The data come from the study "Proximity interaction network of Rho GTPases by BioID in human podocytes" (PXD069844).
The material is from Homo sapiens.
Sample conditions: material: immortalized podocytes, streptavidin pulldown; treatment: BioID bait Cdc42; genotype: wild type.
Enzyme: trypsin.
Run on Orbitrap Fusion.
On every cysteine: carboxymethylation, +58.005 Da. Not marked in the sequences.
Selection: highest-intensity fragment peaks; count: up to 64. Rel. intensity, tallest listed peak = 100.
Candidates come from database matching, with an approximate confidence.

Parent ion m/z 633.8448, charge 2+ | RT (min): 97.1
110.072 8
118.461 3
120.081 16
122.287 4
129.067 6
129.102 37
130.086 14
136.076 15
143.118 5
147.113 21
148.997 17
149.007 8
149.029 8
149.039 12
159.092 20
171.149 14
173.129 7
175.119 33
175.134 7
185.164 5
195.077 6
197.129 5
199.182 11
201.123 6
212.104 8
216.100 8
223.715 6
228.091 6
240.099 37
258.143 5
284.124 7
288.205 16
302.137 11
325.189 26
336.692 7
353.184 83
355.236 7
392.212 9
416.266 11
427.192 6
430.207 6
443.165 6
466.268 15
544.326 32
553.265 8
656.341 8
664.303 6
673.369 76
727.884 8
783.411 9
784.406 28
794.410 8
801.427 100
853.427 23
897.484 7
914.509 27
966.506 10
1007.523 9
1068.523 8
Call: (pyro)-QQLLQEQQLR
Probability correct: 99%
PTMs: cyclisation to pyroglutamate on the N-terminus
Formula: C54H91N17O18
Precursor mass error: +1.8 ppm
Share of listed intensity explained: 57%
Bond coverage: 8 of 9
Protein: Mitogen-activated protein kinase kinase kinase kinase 4 (MAP4K4, O95819)
Measured neutral mass: 1265.675 Da
Order not shown by the fragments: Q1-Q2
Peaks accounted for:
110.072 8 ?
118.461 3 ?
120.081 16 ?
122.287 4 ?
129.067 6 ?
129.102 37 ?
130.086 14 ?
136.076 15 ?
143.118 5 ?
147.113 21 ?
148.997 17 ?
149.007 8 ?
149.029 8 ?
149.039 12 ?
159.092 20 ?
171.149 14 ?
173.129 7 ?
175.119 33 y1
175.134 7 ?
185.164 5 ?
195.077 6 ?
197.129 5 ?
199.182 11 ?
201.123 6 ?
212.104 8 a2
216.100 8 ?
223.715 6 ?
228.091 6 ?
240.099 37 b2
258.143 5 ?
284.124 7 ?
288.205 16 y2
302.137 11 ?
325.189 26 a3
336.692 7 ?
353.184 83 b3
355.236 7 internal-QLL
392.212 9 y6-H2O^2+
416.266 11 y3
427.192 6 ?
430.207 6 ?
443.165 6 ?
466.268 15 b4
544.326 32 y4
553.265 8 ?
656.341 8 y5-NH3
664.303 6 ?
673.369 76 y5
727.884 8 ?
783.411 9 y6-H2O
784.406 28 y6-NH3
794.410 8 ?
801.427 100 y6
853.427 23 ?
897.484 7 y7-NH3
914.509 27 y7
966.506 10 ?
1007.523 9 ?
1068.523 8 ?